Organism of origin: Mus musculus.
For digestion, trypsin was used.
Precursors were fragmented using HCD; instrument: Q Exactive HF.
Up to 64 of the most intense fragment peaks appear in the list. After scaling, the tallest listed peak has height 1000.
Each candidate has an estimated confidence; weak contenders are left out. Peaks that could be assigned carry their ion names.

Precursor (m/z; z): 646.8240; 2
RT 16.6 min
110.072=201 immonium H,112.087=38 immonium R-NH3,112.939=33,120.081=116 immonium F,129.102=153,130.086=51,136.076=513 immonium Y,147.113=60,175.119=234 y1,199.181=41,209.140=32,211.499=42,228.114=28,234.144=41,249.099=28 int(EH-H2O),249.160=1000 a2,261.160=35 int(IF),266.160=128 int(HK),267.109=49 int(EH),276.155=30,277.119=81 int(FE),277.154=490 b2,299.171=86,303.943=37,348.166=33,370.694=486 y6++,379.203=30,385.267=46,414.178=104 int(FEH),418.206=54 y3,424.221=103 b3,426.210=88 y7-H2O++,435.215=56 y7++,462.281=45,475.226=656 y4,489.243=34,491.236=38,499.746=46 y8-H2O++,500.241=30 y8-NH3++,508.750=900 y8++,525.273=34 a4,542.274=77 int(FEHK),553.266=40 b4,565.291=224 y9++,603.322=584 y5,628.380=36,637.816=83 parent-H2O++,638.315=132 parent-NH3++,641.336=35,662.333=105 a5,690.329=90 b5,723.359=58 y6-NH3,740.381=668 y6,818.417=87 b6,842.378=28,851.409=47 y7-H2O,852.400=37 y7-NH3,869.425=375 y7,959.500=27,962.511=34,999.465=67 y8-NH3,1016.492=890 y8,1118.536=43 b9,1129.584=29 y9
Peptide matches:
1. YIFEHKGNER: confident
Error: +1.9 ppm; Share of listed intensity explained: 90%; Cleavages seen: 8 of 9; From protein: Myosin-binding protein C, slow-type (Mybpc1, A0A571BEN1); Location: 285-294; Organism: Mus musculus; Residues the ladder does not order: N8-E9